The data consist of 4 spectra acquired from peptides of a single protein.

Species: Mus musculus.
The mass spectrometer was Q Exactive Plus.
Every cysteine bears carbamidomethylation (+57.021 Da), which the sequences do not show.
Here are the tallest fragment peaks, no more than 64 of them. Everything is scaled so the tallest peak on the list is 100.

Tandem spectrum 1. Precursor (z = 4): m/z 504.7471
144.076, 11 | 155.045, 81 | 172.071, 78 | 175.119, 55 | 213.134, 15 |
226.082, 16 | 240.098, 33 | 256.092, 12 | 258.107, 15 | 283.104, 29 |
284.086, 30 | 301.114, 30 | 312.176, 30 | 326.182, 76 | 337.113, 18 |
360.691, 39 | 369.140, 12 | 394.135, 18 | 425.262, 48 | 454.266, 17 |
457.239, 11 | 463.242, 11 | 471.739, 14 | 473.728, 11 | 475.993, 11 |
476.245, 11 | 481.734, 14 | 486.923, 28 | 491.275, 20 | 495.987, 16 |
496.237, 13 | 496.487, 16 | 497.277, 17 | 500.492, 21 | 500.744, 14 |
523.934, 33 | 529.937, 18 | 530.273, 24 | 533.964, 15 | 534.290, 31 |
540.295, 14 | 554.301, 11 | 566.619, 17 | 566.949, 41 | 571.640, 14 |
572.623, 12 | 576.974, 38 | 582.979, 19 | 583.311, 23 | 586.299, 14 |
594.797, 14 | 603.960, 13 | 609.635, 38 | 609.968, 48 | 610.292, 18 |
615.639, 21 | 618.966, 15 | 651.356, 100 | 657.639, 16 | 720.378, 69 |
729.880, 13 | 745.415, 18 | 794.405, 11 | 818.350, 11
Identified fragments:
175.119 → y1 +R
312.176 → y2 +H
425.262 → y3 +I
213.134 → y3(2+)
554.301 → y4 +E
651.356 → y5 +P
326.182 → y5(2+)
818.350 → y6 +S(ph)
473.728 → y7(2+) +K
594.797 → y9(2+) +NK
463.242 → y11(3+) +AK
729.880 → y12(2+) +A
486.923 → y12(3+)
794.405 → y13(2+) +E
529.937 → y13(3+)
572.623 → y14(3+) +Q
615.639 → y15(3+) +E
172.071 → b2 +GN
301.114 → b3 +E
720.378 → y6-H3PO4
360.691 → y6-H3PO4(2+)
745.415 → y13-H3PO4(2+)
155.045 → b2-NH3
283.104 → b3-H2O
284.086 → b3-NH3
144.076 → a2
500.492 → precursor-NH3(4+)
240.098 → EQ-H2O internal
258.107 → EQ internal
500.744 → precursor-NH3(4+)+i
530.273 → y13(3+)+i
Interpretation: GNEQEAAKNKKS(ph)PEIHR
ID confidence: confident, 99%
Close rivals: n/a

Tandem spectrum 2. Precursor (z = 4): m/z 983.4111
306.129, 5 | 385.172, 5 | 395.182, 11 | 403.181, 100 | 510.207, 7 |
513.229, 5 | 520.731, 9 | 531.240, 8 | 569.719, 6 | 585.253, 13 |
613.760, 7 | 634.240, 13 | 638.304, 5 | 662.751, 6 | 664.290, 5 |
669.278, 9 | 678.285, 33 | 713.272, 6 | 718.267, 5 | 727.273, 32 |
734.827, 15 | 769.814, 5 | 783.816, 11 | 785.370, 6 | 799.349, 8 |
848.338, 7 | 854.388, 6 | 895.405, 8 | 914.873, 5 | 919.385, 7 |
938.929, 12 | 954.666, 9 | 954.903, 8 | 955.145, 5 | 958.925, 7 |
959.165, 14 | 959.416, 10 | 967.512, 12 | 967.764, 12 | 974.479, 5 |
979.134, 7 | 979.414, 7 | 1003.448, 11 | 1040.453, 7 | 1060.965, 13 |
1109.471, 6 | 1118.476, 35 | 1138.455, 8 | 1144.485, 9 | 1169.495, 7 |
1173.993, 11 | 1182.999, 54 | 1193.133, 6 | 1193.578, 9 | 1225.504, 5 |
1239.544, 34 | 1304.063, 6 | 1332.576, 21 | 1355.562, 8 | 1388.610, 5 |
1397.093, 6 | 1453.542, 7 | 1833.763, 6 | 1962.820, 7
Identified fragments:
306.129 → y3 +SAE
403.181 → y4 +P
531.240 → y5 +Q
974.479 → y9
895.405 → y16(2+)
938.929 → y17(2+) +S
1003.448 → y18(2+) +E
1060.965 → y19(2+) +D
1118.476 → y20(2+) +D
1182.999 → y21(2+) +E
1239.544 → y22(2+) +I
1304.063 → y23(2+) +E
1332.576 → y24(2+) +G
1397.093 → y25(2+) +E
395.182 → b3 +WAH
510.207 → b4 +D
638.304 → b5 +K
785.370 → b6 +F
569.719 → b9(2+) +S(ph)GE
634.240 → b10(2+) +E
662.751 → b11(2+) +G
1453.542 → b12 +E
727.273 → b12(2+)
783.816 → b13(2+) +I
848.338 → b14(2+) +E
385.172 → y4-H2O
513.229 → y5-H2O
1109.471 → y20-H2O(2+)
1173.993 → y21-H2O(2+)
854.388 → b7-H3PO4
1040.453 → b9-H3PO4
520.731 → b9-H3PO4(2+)
1169.495 → b10-H3PO4
585.253 → b10-H3PO4(2+)
613.760 → b11-H3PO4(2+)
1355.562 → b12-H3PO4
678.285 → b12-H3PO4(2+)
718.267 → b12-H2O(2+)
734.827 → b13-H3PO4(2+)
799.349 → b14-H3PO4(2+)
Interpretation: WAHDKFS(ph)GEEGEIEDDESGTENREEKDSLQPSAE
ID confidence: confident, 98%
Close rivals: n/a

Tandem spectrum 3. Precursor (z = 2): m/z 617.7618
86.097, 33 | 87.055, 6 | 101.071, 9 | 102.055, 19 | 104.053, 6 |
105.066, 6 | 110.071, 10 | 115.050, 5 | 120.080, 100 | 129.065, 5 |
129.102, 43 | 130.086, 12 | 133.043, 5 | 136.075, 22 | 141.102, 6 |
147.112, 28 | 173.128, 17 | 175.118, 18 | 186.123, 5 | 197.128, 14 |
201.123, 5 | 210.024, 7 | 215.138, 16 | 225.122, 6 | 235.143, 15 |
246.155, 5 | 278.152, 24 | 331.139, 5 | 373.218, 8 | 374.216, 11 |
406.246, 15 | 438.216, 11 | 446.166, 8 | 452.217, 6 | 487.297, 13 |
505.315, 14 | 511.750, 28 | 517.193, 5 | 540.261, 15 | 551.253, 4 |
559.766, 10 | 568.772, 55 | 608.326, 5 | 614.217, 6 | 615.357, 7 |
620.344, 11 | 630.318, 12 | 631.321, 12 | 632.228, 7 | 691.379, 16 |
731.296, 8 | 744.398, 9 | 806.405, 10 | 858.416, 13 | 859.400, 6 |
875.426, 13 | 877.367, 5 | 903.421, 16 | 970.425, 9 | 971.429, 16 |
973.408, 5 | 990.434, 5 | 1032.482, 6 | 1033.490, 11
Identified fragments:
147.112 → y1 +K
278.152 → y2 +M
406.246 → y3 +K
505.315 → y4 +V
620.344 → y5 +D
691.379 → y6 +A
806.405 → y7 +D
973.408 → y8 +S(ph)
115.050 → b2 +GG
129.102 → y1-H2O
130.086 → y1-NH3
487.297 → y4-H2O
875.426 → y8-H3PO4
438.216 → y8-H3PO4(2+)
511.750 → y9-H3PO4(2+)
540.261 → y10-H3PO4(2+)
331.139 → b4-H3PO4
446.166 → b5-H3PO4
632.228 → b7-H3PO4
731.296 → b8-H3PO4
990.434 → b10-H3PO4
87.055 → a2
568.772 → precursor-H3PO4(2+)
104.053 → imm(M)
120.080 → imm(F)
Interpretation: GGFS(ph)DADVKMK
ID confidence: confident, 99%
Close rivals: n/a

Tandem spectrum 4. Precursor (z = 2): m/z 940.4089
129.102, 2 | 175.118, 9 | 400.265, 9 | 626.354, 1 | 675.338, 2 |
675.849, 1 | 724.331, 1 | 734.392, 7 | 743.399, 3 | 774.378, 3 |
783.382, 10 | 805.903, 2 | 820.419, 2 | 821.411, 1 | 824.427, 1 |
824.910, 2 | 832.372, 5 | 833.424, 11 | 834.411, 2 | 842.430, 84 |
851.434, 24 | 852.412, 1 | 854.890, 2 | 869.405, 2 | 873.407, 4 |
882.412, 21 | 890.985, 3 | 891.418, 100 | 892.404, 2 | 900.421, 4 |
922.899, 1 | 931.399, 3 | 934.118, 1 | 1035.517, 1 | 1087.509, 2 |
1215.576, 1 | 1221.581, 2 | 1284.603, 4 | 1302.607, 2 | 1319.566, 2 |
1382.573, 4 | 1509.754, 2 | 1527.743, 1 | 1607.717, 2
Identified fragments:
175.118 → y1 +R
400.265 → y3 +PK
1319.566 → y10
724.331 → y11(2+) +K
832.372 → y13(2+) +SE
1221.581 → y10-H3PO4
675.338 → y11-H3PO4(2+)
783.382 → y13-H3PO4(2+)
1087.509 → b10-H3PO4
1215.576 → b11-H3PO4
1382.573 → b12-H3PO4
1607.717 → b14-H3PO4
891.418 → precursor-H3PO4(2+)
931.399 → precursor-H2O(2+)
675.849 → y11-H3PO4(2+)+i
Interpretation: TDSEKPFRGS(ph)QS(ph)PKR
ID confidence: confident, 99%
Close rivals: n/a

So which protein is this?
Thyroid hormone receptor-associated protein 3 (Thrap3, Q569Z6).

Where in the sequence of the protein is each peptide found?
GGFSDADVKMK (376-386), TDSEKPFRGSQSPKR (394-408), GNEQEAAKNKKSPEIHR (658-674), WAHDKFSGEEGEIEDDESGTENREEKDSLQPSAE (918-951).

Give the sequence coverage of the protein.
They cover 77 of 951 residues (8%).